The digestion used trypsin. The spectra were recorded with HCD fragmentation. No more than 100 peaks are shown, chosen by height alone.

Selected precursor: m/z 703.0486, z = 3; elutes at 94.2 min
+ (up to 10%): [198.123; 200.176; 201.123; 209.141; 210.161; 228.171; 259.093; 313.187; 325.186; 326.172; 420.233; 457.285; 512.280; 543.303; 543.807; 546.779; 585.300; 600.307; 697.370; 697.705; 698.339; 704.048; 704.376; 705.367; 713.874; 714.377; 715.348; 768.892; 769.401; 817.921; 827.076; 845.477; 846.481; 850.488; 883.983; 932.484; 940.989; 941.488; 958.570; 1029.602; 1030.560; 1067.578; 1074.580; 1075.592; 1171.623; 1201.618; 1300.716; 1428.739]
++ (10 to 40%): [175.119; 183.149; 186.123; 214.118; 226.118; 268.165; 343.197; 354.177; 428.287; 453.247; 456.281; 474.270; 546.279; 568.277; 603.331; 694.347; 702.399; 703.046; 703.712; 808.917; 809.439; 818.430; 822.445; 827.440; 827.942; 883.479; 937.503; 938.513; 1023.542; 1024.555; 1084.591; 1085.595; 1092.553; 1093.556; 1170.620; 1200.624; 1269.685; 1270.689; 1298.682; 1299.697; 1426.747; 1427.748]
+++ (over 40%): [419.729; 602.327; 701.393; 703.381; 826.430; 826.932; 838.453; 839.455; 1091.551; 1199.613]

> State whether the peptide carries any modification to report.
Nope.

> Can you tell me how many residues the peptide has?
18 amino acid residues.

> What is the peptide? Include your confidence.
KVDLPQQVDFVHVQAVER
Estimated probability: 99%
Other contenders: none found

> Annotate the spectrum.
175.12 is y1+; 198.12 is int(PQ-CO); 200.18 is a2+; 210.16 is b2-H2O+; 226.12 is int(PQ); 228.17 is b2+; 268.17 is b5-H2O++; 325.19 is b3-H2O+; 326.17 is b3-NH3+; 343.20 is b3+; 354.18 is int(PQQ); 419.73 is y7++; 420.23 is y7++ 13C; 428.29 is a4+; 453.25 is int(PQQV); 456.28 is b4+; 457.29 is b4+ 13C; 474.27 is y4+; 512.28 is b9++; 585.30 is y5-NH3+; 600.31 is y10++; 602.33 is y5+; 603.33 is y5+ 13C; 697.37 is precursor-NH3+++; 697.71 is precursor-NH3+++ 13C; 701.39 is y6+; 702.40 is y6+ 13C; 703.05 is precursor+++; 703.38 is precursor+++ 13C; 703.71 is precursor+++ 13C2; 704.05 is precursor+++ 13C3; 705.37 is y12-NH3++; 713.87 is y12++; 714.38 is y12++ 13C; 768.89 is y13-H2O++; 769.40 is y13-NH3++; 808.92 is b14-NH3++; 809.44 is b7+; 817.92 is y14-NH3++; 826.43 is y14++; 826.93 is y14++ 13C; 827.44 is y14++ 13C2; 827.94 is y14++ 13C3; 838.45 is y7+; 839.46 is y7+ 13C; 1023.54 is b9+; 1084.59 is y9+; 1085.60 is y9+ 13C; 1170.62 is b10+; 1171.62 is b10+ 13C; 1199.61 is y10+; 1200.62 is y10+ 13C; 1201.62 is y10+ 13C2; 1269.69 is b11+; 1270.69 is b11+ 13C; 1298.68 is y11+; 1299.70 is y11+ 13C; 1426.75 is y12+; 1427.75 is y12+ 13C; 1428.74 is y12+ 13C2